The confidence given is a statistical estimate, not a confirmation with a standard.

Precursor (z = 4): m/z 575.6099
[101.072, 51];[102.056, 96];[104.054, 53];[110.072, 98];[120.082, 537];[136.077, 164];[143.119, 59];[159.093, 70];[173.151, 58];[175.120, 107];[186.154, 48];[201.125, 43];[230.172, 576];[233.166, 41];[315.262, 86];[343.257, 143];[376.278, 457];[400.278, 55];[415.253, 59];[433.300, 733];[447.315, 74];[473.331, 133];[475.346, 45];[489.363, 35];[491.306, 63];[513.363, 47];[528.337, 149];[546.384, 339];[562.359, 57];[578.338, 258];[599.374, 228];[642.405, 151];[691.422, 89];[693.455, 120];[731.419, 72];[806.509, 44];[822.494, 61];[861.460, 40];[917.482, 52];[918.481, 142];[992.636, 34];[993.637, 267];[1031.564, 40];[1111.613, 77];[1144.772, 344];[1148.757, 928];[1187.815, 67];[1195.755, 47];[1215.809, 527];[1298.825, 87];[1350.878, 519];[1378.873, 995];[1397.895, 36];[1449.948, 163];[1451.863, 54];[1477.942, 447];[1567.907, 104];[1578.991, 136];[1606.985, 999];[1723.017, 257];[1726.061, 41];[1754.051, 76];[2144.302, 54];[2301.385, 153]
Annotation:
imm(E) 102.056
imm(F) 120.082
imm(Y) 136.077
intact tag 230.172
y1 376.278
y2 433.300
y3 546.384
y8²⁺ 578.338
y4 693.455
y5 822.494
b4 1144.772
a5 1187.815
b5 1215.809
a6 1350.878
b6 1378.873
a7 1449.948
b7 1477.942
a8 1578.991
b8 1606.985
a9 1726.061
b9 1754.051
Candidates, best first:
1. [+229.1629]-K[+229.1629]K[+229.1629]AEAYVEFLGK[+229.1629]: firm, 99%
PTMs: a TMT 6/10/11-plex tag on the N-terminus, a TMT 6/10/11-plex tag on K1, a TMT 6/10/11-plex tag on K2 and a TMT 6/10/11-plex tag on K12; Monoisotopic mass: 2298.4123 Da; Bonds covered: 8 of 11; Species: Cupriavidus necator; Precursor neutral mass: 2298.410 Da; Residues the ladder does not order: K1-E4

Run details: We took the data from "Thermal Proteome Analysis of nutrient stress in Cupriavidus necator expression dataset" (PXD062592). Sampled organism(s): Cupriavidus necator H16. Conditions of this sample: strain: H16; material: cells. Digestion protease: trypsin. The instrument in this experiment was Q Exactive. The software merged each recognised isotope cluster into one peak at charge 1.